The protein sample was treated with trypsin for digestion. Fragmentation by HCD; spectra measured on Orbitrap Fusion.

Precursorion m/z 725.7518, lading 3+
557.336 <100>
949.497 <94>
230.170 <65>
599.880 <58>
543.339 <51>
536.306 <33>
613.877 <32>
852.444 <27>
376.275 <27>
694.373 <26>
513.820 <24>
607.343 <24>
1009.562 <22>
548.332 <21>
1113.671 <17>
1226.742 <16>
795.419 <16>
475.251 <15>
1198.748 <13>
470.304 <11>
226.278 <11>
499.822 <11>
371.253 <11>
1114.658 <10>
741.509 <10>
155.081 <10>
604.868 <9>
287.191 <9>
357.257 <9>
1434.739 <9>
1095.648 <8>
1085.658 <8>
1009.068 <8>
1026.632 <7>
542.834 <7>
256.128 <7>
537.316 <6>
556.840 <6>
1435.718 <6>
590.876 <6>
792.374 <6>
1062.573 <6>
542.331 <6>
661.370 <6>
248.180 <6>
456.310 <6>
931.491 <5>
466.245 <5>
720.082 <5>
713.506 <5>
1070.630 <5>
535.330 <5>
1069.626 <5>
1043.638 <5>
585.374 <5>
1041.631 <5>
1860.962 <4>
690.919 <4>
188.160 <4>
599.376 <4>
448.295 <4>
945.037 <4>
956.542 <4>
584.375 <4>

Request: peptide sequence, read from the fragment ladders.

For precursor m/z 725.7518 and charge 3+: neutral mass 2174.234 Da.

y series (read from the C-terminus; start 19.018, water plus a proton):
y1 376.275: +357.257 = K(+229.16)
y2 536.306: +160.031 = C(+57.02)
y3 607.343: +71.037 = A
y4 694.373: +87.030 = S
y5 795.419: +101.046 = T
y6 852.444: +57.025 = G
y7 949.497: +97.053 = P
y8 1062.573: +113.076 = L/I
y 1434.739: +372.166 = maybe W + W
Last y ion to whole peptide (MH+): 740.50 = a gap, not read here

We read the b series from the N-terminus, starting from a proton (1.007):
b1 287.191: +286.184 = G with the terminal +229.16
b3 741.509: +454.318 = a gap, perhaps K(+229.16) + P
b 1026.632: +285.123 = a gap, not read here
b 1113.671: +87.039 = S
b 1226.742: +113.071 = L/I

That gives (+229.16)-G(454.318 Da)(285.123 Da)SLPGTSAC(+57.02)K(+229.16); these steps do not settle the rest. Mass does not tell L from I, so L stands for either.

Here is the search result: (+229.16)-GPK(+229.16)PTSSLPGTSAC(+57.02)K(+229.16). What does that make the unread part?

- PK(+229.16): calculated 454.311, observed 454.318
- PTS: calculated 285.132, observed 285.123
The whole peptide comes to 2174.234 Da, against 2174.234 measured.

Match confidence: confident, 99%
Fragment matches: 155.081 internal-PG, 230.170 cleaved tag, 256.128 internal-PGT, 287.191 b1, 371.253 b3^2, 376.275 y1, 466.245 y7-H2O^2, 470.304 b5^2, 475.251 y7^2, 513.820 b6^2, 536.306 y2, 548.332 b7-H2O^2, 557.336 b7^2, 604.868 b8-H2O^2, 607.343 y3, 613.877 b8^2, 690.919 b10^2, 694.373 y4, 713.506 a3, 720.082 parent-NH3^3, 741.509 b3, 795.419 y5, 852.444 y6, 931.491 y7-H2O, 945.037 y14^2, 949.497 y7, 1026.632 b6, 1062.573 y8, 1095.648 b7-H2O, 1113.671 b7, 1198.748 a8, 1226.742 b8, 1434.739 y12